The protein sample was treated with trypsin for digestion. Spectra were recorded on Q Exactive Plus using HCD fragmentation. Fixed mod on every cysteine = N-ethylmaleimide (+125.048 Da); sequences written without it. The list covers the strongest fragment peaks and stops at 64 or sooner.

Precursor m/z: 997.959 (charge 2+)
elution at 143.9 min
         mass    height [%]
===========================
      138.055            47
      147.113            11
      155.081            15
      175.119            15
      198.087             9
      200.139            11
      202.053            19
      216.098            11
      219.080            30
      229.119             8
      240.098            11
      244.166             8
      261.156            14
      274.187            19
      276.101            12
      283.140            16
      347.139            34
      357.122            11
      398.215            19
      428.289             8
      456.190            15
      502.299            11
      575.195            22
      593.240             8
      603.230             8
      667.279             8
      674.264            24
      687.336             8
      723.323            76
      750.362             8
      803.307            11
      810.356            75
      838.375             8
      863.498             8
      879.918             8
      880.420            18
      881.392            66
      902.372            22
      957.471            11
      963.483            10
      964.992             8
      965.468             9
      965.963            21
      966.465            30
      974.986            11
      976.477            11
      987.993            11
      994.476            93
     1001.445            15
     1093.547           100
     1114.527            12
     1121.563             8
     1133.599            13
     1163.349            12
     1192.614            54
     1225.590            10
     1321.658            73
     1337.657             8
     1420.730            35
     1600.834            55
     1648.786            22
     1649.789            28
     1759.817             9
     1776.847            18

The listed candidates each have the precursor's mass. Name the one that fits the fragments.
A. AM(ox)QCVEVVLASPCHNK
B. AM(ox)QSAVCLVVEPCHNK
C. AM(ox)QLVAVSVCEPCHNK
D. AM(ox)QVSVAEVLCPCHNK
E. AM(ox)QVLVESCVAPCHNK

Best fit: A
Series b and y, matched ions: 21 for A, 8 for B, 8 for C, 8 for D and 8 for E.

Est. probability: 99%
Matched peaks: 147.113 y1 | 155.081 b2-CH4SO | 219.080 b2 | 229.119 int. VE | 261.156 y2 | 276.101 int. M(ox)Q | 283.140 b3-CH4SO | 347.139 b3 | 357.122 int. QC | 398.215 y3 | 456.190 int. QCV | 575.195 b4 | 603.230 int. M(ox)QCV | 674.264 b5 | 723.323 y5 | 803.307 b6 | 810.356 y6 | 838.375 b7-CH4SO | 879.918 y14-H2O++ | 881.392 y7 | 902.372 b7 | 965.963 precursor-CH4SO++ | 966.465 precursor-CH4SO++ isotope | 994.476 y8 | 1001.445 b8 | 1093.547 y9 | 1114.527 b9 | 1121.563 b10-CH4SO | 1192.614 y10 | 1321.658 y11 | 1420.730 y12 | 1648.786 y13 | 1649.789 y13 isotope | 1759.817 y14-NH3 | 1776.847 y14